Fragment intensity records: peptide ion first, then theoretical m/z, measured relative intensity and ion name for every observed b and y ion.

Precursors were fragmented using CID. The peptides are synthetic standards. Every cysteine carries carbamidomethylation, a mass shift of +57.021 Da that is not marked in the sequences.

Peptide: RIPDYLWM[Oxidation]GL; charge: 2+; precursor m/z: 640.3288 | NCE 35
- 189.123|3 y2
- 270.192|16 b2
- 336.159|27 y3
- 472.753|7 b7++
- 482.272|19 b4
- 522.238|37 y4
- 546.271|100 b8++
- 574.781|37 b9++
- 645.336|2 b5
- 758.420|53 b6
- 798.385|6 y6
- 944.499|44 b7
- 1010.465|31 y8
- 1091.534|20 b8
- 1148.556|4 b9

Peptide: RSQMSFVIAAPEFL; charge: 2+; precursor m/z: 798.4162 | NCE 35
- 279.170|3 y2
- 505.266|62 y4
- 510.768|2 b9++
- 546.287|3 b10++
- 576.303|24 y5
- 590.271|1 b5
- 594.813|2 b11++
- 647.340|15 y6
- 659.335|3 b12++
- 732.869|14 b13++
- 737.340|3 b6
- 760.424|12 y7
- 836.408|13 b7
- 859.492|2 y8
- 949.492|31 b8
- 1020.530|31 b9
- 1091.567|100 b10
- 1093.593|4 y10
- 1317.662|3 b12

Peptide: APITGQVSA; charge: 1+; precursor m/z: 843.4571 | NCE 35
- 282.181|2 b3
- 383.229|5 b4
- 404.214|1 y4
- 440.250|5 b5
- 461.235|1 y5
- 562.283|18 y6
- 568.309|33 b6
- 667.377|100 b7
- 675.367|2 y7
- 754.409|26 b8
- 772.420|5 y8

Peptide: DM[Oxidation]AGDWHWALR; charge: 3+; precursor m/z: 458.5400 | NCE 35
- 263.070|18 b2
- 288.203|2 y2
- 334.107|5 b3
- 341.693|3 y5++
- 359.240|3 y3
- 415.150|4 b7++
- 434.732|61 y6++
- 492.246|3 y7++
- 506.155|15 b5
- 508.190|2 b8++
- 520.757|53 y8++
- 545.319|7 y4
- 556.275|100 y9++

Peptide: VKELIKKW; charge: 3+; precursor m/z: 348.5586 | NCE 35
- 205.097|6 y1
- 228.171|6 b2
- 231.147|2 y3++
- 287.689|3 y4++
- 292.194|2 b5++
- 333.192|13 y2
- 344.231|3 y5++
- 357.213|7 b3
- 408.753|37 y6++
- 420.289|12 b7++
- 461.287|15 y3
- 470.297|4 b4
- 472.800|100 y7++
- 574.371|3 y4
- 583.381|2 b5
- 687.455|2 y5
- 711.476|1 b6

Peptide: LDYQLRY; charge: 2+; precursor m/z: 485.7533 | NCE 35
- 182.081|22 y1
- 229.118|40 b2
- 338.182|33 y2
- 371.698|42 y5++
- 392.182|12 b3
- 395.216|36 b6++
- 429.211|1 y6++
- 451.266|52 y3
- 520.240|13 b4
- 579.325|37 y4
- 633.324|11 b5
- 742.388|100 y5
- 789.425|45 b6
- 857.415|16 y6

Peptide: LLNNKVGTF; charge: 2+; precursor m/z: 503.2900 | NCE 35
- 166.086|8 y1
- 227.175|28 b2
- 267.134|4 y2
- 324.155|4 y3
- 341.218|6 b3
- 390.206|8 y7++
- 420.751|5 b8++
- 423.224|6 y4
- 446.748|11 y8++
- 455.261|4 b4
- 551.319|6 y5
- 583.356|7 b5
- 665.362|15 y6
- 682.425|11 b6
- 739.446|3 b7
- 779.405|100 y7
- 840.494|11 b8
- 892.489|3 y8